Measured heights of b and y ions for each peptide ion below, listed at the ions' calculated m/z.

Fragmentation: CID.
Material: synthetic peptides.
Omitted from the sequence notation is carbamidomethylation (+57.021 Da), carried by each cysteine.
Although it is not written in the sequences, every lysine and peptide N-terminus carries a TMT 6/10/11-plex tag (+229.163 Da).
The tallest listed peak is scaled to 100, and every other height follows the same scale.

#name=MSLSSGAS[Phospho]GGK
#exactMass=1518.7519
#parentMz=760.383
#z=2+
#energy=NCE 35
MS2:
(361.21, 6%) (b1); (376.28, 17%) (y1); (433.30, 4%) (y2); (448.24, 4%) (b2); (490.32, 36%) (y3);
(536.77, 1%) (y9^2); (561.33, 12%) (b3); (580.28, 2%) (y10^2); (648.36, 11%) (b4); (657.32, 12%) (y4);
(728.35, 100%) (y5); (735.39, 14%) (b5); (785.38, 3%) (y6); (792.41, 5%) (b6); (863.45, 7%) (b7);
(872.41, 5%) (y7); (959.44, 5%) (y8); (1030.45, 3%) (b8); (1072.52, 2%) (y9); (1087.47, 2%) (b9);
(1144.49, 5%) (b10); (1159.56, 4%) (y10)

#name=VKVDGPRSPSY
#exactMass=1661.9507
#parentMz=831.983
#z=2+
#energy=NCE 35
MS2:
(605.89, 5%) (b7^2); (649.40, 4%) (b8^2); (667.87, 2%) (y10^2); (686.50, 4%) (b2); (706.35, 2%) (y6);
(741.45, 4%) (b10^2); (763.37, 97%) (y7); (785.56, 3%) (b3); (878.40, 1%) (y8); (900.59, 100%) (b4);
(957.61, 1%) (b5); (977.47, 1%) (y9); (1334.73, 2%) (y10)

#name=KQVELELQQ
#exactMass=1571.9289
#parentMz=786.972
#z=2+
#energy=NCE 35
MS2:
(472.30, 8%) (b4^2); (528.84, 9%) (b5^2); (587.43, 3%) (b1); (593.37, 45%) (b6^2); (649.91, 28%) (b7^2);
(713.94, 100%) (b8^2); (715.49, 4%) (b2); (759.39, 1%) (y6); (814.56, 3%) (b3); (943.60, 6%) (b4);
(1056.68, 6%) (b5); (1185.72, 10%) (b6); (1298.81, 11%) (b7); (1426.87, 2%) (b8)

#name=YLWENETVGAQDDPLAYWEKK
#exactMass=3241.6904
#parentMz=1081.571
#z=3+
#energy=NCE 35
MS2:
(367.27, 4%) (y2^2); (376.28, 9%) (y1); (393.23, 4%) (b1); (506.32, 6%) (b2); (524.83, 4%) (y4^2);
(606.36, 7%) (y5^2); (641.88, 12%) (y6^2); (692.40, 6%) (b3); (698.42, 3%) (y7^2); (733.53, 9%) (y2);
(746.95, 100%) (y8^2); (804.46, 25%) (y9^2); (821.44, 12%) (b4); (861.98, 3%) (y10^2); (862.58, 10%) (y3);
(926.01, 6%) (y11^2); (935.48, 7%) (b5); (961.52, 4%) (y12^2); (990.04, 15%) (y13^2); (1039.57, 18%) (y14^2);
(1064.53, 15%) (b6); (1090.09, 3%) (y15^2); (1154.61, 3%) (y16^2); (1165.57, 9%) (b7); (1211.72, 25%) (y5);
(1264.64, 16%) (b8); (1276.16, 4%) (y18^2); (1282.76, 7%) (y6); (1321.66, 4%) (b9); (1369.20, 15%) (y19^2);
(1392.70, 6%) (b10); (1395.84, 3%) (y7); (1425.74, 6%) (y20^2); (1434.22, 3%) (b20^2); (1492.89, 12%) (y8);
(1520.76, 4%) (b11); (1607.92, 3%) (y9); (1635.79, 13%) (b12); (1722.95, 3%) (y10); (1750.81, 34%) (b13);
(1979.06, 3%) (y13)